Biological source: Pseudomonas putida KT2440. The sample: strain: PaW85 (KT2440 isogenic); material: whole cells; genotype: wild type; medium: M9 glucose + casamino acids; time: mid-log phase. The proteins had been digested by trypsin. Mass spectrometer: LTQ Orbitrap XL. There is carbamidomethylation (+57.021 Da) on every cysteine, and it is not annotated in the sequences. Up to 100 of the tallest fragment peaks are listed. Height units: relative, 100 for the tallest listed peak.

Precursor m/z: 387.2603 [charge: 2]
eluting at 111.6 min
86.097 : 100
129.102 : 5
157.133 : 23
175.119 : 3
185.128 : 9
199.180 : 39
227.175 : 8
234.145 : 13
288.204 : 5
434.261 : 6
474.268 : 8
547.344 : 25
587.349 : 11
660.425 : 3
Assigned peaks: 234.145: y2 +SK; 434.261: y4 +SI; 547.344: y5 +I; 660.425: y6 +I; 227.175: b2 +LI; 129.102: y1-H2O; 199.180: a2; 86.097: L/I immonium
Possible identities: {"LIISISK": "secure, 98%"}
Modified residues: none
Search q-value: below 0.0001
Order not fixed by the main ion series: S4-I5, S6-K7